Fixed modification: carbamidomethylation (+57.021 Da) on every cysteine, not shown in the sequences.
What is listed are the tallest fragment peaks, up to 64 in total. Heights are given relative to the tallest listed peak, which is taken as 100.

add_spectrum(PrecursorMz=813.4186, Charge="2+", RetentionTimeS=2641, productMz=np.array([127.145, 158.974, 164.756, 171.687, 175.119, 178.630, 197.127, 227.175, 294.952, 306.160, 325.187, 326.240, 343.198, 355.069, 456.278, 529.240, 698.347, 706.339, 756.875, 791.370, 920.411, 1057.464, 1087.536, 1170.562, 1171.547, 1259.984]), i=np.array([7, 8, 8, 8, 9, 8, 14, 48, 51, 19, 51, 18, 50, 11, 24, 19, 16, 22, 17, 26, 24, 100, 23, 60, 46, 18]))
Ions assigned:
y(1) +R	175.119
y(2) +M	306.160
y(6)	791.370
y(7) +E	920.411
y(8) +H	1057.464
y(8)++	529.240
y(9) +L	1170.562
y(12)++ +TQI	756.875
b(3) +LTQ	343.198
b(4) +I	456.278
b(2)-H2O	197.127
b(3)-H2O	325.187
int IL	227.175
Leading candidate: LTQILHENLEEMR
Estimated probability: 0.99
Mods: none | Molecular formula: C69H116N20O23S | Error: -1.0 ppm | Backbone bonds with an ion: 8 of 12 | Protein match: Centromere-associated protein E (CENPE, Q02224) | Protein positions: 1670-1682 | Neutral mass: 1624.823 Da

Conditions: Source species: Homo sapiens. The digest was prepared with trypsin. Dissociation method: HCD.